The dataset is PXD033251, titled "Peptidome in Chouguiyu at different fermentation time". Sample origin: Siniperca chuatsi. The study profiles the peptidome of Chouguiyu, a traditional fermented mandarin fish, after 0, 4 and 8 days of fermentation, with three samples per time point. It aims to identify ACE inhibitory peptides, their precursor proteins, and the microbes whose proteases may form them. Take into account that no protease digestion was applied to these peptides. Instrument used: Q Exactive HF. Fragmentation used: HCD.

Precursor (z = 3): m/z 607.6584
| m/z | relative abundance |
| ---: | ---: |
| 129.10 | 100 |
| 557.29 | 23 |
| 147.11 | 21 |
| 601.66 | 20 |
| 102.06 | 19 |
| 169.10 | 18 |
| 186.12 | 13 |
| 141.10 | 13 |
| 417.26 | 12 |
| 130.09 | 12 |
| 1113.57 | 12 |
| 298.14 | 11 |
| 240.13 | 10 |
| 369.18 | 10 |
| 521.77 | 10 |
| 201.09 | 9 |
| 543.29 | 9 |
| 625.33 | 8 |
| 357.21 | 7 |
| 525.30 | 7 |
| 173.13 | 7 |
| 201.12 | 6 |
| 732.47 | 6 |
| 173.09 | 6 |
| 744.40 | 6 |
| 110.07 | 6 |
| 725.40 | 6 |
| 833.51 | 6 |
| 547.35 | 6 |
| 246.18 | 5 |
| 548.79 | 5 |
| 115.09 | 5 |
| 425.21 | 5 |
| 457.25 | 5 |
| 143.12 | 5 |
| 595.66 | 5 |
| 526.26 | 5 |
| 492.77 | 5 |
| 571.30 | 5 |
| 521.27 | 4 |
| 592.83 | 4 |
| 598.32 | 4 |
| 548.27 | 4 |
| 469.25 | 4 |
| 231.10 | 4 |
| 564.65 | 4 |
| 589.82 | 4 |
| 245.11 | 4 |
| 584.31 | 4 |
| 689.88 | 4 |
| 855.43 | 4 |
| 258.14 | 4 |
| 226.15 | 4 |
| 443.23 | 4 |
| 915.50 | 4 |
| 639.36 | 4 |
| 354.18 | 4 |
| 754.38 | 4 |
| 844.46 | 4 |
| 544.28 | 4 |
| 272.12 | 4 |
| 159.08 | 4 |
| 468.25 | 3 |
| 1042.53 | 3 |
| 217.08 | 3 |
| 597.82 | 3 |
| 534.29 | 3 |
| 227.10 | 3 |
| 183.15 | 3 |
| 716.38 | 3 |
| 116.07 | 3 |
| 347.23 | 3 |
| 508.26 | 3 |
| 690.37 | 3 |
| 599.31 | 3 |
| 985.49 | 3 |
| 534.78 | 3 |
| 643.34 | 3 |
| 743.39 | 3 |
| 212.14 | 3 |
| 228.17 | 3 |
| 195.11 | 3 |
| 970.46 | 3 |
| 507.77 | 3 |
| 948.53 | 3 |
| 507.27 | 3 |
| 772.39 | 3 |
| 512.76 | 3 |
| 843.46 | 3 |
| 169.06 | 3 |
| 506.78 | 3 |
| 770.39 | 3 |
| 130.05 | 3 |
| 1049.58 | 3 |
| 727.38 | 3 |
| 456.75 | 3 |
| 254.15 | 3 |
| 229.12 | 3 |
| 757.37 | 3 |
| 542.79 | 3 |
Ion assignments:
  147.11 y1+
  246.18 y2+
  347.23 y3+
  547.35 y5+
  732.47 y7+
  833.51 y8+
  417.26 y8++
  948.53 y9+
  1049.58 y10+
  525.30 y10++
  589.82 y11++
  639.36 y12++
  689.88 y13++
  725.40 y14++
  564.65 y17+++
  443.23 b5+
  544.28 b6+
  643.34 b7+
  772.39 b8+
  129.10 y1-H2O+
  130.09 y1-NH3+
  228.17 y2-H2O+
  716.38 y14-H2O++
  169.06 b2-H2O+
  354.18 b4-H2O+
  425.21 b5-H2O+
  526.26 b6-H2O+
  625.33 b7-H2O+
  754.38 b8-H2O+
  855.43 b9-H2O+
  970.46 b10-H2O+
  102.06 a1+
  159.08 a2+
  601.66 precursor-H2O+++
Sequence: EGGKATVETDTGKTVTVK - very strong, 99%
Modified residues: none | Chemical formula: C76H133N21O30 | Theoretical neutral mass: 1819.9527 Da | Matched intensity: 46% | Backbone bonds with an ion: 13 of 17 | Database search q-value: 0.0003